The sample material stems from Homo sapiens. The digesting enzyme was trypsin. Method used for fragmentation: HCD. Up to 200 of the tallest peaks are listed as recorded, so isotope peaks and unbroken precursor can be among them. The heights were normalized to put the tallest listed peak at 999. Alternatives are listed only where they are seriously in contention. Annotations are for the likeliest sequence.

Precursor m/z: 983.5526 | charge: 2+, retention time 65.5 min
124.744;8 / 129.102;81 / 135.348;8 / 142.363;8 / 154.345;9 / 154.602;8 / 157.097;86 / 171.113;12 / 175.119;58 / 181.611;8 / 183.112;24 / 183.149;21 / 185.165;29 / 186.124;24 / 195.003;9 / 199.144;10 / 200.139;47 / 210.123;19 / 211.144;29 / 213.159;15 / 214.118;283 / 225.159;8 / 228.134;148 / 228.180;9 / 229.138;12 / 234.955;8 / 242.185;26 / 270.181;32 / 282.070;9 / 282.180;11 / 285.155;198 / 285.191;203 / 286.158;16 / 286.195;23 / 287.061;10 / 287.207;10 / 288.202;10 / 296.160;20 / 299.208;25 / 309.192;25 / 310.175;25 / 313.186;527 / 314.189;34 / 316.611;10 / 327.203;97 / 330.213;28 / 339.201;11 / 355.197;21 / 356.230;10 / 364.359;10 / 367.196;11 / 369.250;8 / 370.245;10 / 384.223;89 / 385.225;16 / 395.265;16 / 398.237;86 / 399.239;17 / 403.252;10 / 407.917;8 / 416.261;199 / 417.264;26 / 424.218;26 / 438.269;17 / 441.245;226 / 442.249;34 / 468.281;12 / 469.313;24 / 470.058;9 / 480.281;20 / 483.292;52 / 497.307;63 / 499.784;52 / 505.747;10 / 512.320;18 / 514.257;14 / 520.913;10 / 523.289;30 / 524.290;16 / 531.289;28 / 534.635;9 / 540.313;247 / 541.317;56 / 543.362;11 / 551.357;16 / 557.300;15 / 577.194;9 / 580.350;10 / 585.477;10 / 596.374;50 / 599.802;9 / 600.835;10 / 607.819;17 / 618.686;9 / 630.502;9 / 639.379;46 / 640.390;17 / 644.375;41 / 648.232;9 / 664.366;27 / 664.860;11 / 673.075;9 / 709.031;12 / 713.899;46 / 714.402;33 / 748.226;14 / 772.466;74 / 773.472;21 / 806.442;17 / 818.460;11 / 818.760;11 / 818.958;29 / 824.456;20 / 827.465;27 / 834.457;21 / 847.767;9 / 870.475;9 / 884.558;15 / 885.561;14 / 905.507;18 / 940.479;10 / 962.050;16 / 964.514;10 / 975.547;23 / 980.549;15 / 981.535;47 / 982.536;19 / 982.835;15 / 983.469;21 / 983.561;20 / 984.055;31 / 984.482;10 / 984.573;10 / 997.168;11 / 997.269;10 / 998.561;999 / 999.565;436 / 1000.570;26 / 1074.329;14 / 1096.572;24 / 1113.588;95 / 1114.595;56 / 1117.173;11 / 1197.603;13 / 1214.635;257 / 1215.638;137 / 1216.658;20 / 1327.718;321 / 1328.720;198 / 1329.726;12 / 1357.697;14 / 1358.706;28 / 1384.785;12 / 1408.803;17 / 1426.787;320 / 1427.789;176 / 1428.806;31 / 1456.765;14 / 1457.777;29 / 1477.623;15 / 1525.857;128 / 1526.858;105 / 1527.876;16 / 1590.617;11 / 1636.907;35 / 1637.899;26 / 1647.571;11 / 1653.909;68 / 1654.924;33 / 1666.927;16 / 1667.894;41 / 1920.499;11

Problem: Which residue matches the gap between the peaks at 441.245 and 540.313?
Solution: It works out to 99.068, which fits valine (V) (residue mass 99.068).

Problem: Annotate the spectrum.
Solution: 175.119 -> y1, 288.202 -> y2, 416.261 -> y3, 531.289 -> y4, 644.375 -> y5, 772.466 -> y6, 998.561 -> y8, 499.784 -> y8^2, 1113.588 -> y9, 557.300 -> y9^2, 1214.635 -> y10, 607.819 -> y10^2, 1327.718 -> y11, 664.366 -> y11^2, 1426.787 -> y12, 713.899 -> y12^2, 1525.857 -> y13, 1653.909 -> y14, 827.465 -> y14^2, 905.507 -> y16^2, 157.097 -> b1, 214.118 -> b2, 313.186 -> b3, 441.245 -> b4, 540.313 -> b5, 639.379 -> b6, 514.257 -> y4-NH3, 980.549 -> y8-H2O, 981.535 -> y8-NH3, 1096.572 -> y9-NH3, 1197.603 -> y10-NH3, 818.460 -> y14-H2O^2, 424.218 -> b4-NH3, 523.289 -> b5-NH3, 129.102 -> a1, 186.124 -> a2, 285.191 -> a3, 512.320 -> a5, 185.165 -> int VI-CO, 199.144 -> int VV, 200.139 -> int VQ-CO, 213.159 -> int VI, 228.134 -> int VQ, 242.185 -> int KL, 285.155 -> int GVQ, 327.203 -> int VQV, 355.197 -> int PEK, 384.223 -> int GVQV, 468.281 -> int PEKL, 229.138 -> int VQ iso1, 286.158 -> int GVQ iso1, 286.195 -> a3 iso1, 314.189 -> b3 iso1, 385.225 -> int GVQV iso1, 417.264 -> y3 iso1, 442.249 -> b4 iso1, 524.290 -> b5-NH3 iso1, 541.317 -> b5 iso1, 714.402 -> y12^2 iso1, 773.472 -> y6 iso1, 982.536 -> y8-NH3 iso1, 999.565 -> y8 iso1, 1000.570 -> y8 iso2, 1114.595 -> y9 iso1, 1215.638 -> y10 iso1, 1328.720 -> y11 iso1, 1329.726 -> y11 iso2, 1427.789 -> y12 iso1, 1526.858 -> y13 iso1, 1654.924 -> y14 iso1

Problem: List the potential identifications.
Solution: (carb)-LGVQVVITDPEKLDQIR [0.99]